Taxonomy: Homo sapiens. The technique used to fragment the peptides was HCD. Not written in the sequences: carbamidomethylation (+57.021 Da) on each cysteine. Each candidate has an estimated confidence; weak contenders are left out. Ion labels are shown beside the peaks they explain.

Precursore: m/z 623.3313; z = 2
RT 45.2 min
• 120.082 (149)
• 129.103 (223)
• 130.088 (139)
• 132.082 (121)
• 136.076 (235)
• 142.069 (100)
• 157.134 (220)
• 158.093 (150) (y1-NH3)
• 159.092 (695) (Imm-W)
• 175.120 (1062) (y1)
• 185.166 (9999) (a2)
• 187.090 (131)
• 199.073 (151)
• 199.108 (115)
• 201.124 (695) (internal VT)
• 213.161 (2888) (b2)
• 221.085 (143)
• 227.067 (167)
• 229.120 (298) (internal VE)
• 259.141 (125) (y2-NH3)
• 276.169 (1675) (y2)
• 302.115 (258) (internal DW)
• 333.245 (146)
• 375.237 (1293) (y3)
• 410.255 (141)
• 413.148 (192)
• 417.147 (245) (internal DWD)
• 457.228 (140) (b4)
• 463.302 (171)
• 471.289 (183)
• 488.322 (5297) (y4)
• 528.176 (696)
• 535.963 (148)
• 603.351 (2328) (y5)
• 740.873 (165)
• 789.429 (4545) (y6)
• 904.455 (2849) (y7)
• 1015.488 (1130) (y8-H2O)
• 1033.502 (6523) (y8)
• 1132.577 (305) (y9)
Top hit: LVEDWDLVTR
Match probability: 99%
Modified residues: none
Formula: C56H88N14O18
Species: Homo sapiens
Precursor neutral mass: 1244.648 Da
Order not fixed by the main ion series: none